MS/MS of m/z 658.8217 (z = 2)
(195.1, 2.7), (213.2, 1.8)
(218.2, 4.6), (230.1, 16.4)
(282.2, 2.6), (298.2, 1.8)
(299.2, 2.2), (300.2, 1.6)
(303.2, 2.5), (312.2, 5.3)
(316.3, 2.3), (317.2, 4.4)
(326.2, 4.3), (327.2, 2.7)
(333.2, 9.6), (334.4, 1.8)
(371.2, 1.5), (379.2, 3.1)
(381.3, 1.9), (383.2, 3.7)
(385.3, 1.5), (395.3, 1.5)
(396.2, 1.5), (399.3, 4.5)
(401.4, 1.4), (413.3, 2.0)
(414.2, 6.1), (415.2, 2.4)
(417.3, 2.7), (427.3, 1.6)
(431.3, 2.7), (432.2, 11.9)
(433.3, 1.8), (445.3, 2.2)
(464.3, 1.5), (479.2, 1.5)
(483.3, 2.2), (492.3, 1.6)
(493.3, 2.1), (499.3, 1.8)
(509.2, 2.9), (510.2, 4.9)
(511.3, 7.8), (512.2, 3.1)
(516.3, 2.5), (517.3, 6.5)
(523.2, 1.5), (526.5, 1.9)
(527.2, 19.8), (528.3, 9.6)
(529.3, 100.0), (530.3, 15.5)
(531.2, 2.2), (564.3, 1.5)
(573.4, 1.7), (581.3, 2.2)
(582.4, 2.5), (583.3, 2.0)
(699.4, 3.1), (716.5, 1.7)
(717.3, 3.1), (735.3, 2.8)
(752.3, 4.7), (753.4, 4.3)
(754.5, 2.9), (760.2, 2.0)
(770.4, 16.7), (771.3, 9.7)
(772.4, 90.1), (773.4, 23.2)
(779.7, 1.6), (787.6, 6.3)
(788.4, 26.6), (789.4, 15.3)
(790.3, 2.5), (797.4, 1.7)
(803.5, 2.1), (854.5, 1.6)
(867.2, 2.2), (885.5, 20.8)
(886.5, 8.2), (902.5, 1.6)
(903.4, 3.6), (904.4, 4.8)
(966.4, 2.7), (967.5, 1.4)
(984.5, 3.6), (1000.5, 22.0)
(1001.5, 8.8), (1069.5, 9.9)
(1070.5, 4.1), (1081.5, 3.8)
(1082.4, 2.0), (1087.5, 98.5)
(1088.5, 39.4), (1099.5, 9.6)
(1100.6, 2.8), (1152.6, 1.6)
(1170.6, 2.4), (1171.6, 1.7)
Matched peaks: y2 +AK 218.2, y3 +D 333.2, y5 +PV 529.3, y8 +DGA 772.4, y9 +I 885.5, y10 +D 1000.5, y11 +S 1087.5, b2 +TQ 230.1, b3 +S 317.2, b7 717.3, b8 +A 788.4, b10 +PV 984.5, b11 +D 1099.5, b12 +A 1170.6, y3-NH3 316.3, y5-H2O 511.3, y6-H2O 582.4, y11-H2O 1069.5, b3-H2O 299.2, b5-H2O 527.2, b8-H2O 770.4, b10-H2O 966.4, b11-H2O 1081.5, a5 517.3, b4 or y4 432.2, y5 isotope 530.3, y8 isotope 773.4, b8 isotope 789.4, y9 isotope 886.5, y10 isotope 1001.5, y11 isotope 1088.5, b11 isotope 1100.6, b12 isotope 1171.6
Candidate peptides:
- TQSDIDGAPVDAK: firm, 99%
Modified residues: none
Monoisotopic mass: 1315.6256 Da
Mass error: +2.5 ppm
Intensity explained: 77%
Cleavages seen: 9 of 12
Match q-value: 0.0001
Protein match: Lipoprotein (Bd2531, Q6MK79)
Location: 57-69
Order taken from the database: T1-Q2, D6-G7, P9-V10

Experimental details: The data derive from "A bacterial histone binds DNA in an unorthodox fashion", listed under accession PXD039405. Conditions of this sample: organism: Bdellovibrio bacteriovorus; material: cells; extract: sucrose gradient top fraction (soluble cytosolic proteins); method: LTQ Orbitrap Velos, CID, 120 min stepped gradient. Digestion: trypsin. Tandem mass spectra were obtained by CID. Fragment masses are of low resolution, good to about 0.5 m/z.